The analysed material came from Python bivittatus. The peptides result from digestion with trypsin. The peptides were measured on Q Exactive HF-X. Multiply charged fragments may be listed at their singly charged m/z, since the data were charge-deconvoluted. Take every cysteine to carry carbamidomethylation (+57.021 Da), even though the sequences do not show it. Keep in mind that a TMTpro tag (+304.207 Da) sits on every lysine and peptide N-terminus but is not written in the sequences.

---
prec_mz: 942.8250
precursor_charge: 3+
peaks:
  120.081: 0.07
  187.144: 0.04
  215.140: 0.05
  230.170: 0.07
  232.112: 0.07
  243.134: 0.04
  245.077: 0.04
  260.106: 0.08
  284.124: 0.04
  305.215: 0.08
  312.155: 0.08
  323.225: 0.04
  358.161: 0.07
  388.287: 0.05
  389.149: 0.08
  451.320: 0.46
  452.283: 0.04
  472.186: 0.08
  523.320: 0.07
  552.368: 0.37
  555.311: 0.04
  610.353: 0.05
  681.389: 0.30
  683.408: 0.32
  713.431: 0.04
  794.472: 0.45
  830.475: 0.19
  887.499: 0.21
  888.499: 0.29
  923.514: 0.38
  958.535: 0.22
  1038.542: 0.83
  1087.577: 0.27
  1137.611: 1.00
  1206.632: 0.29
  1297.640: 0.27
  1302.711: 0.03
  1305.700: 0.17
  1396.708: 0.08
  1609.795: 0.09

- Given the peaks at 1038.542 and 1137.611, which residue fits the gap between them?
  Delta = 99.069; match: valine (V) (residue mass 99.068).

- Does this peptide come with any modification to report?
  No.

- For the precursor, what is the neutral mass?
  Taking the proton mass 1.00728 off the m/z and then multiplying by 3 gives 2825.453 Da.

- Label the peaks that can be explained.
  m/z 451.320: y1+
m/z 552.368: y2+
m/z 683.408: y3+
m/z 830.475: y4+
m/z 887.499: y5+
m/z 958.535: y6+
m/z 1087.577: y7+
m/z 452.283: b1+
m/z 523.320: b2+
m/z 610.353: b3+
m/z 681.389: b4+
m/z 794.472: b5+
m/z 923.514: b6+
m/z 1038.542: b7+
m/z 1137.611: b8+
m/z 1297.640: b9+
m/z 1396.708: b10+
m/z 187.144: TI-CO internal
m/z 215.140: TI internal
m/z 232.112: VC-CO internal
m/z 243.134: LE internal
m/z 245.077: ED internal
m/z 260.106: VC internal
m/z 358.161: LED internal
m/z 389.149: CVE internal
m/z 120.081: imm(F)
m/z 305.215: intact tag

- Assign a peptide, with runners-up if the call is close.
  FASALEDVCVETIEAGFMTK (prob. 99%)

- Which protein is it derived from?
  Isocitrate dehydrogenase [NADP] (IDH1, A0A9F2QTM8), residues 355 to 374.

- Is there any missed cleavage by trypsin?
  No missed sites.

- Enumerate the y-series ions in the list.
  y1, y2, y3, y4, y5, y6 and y7.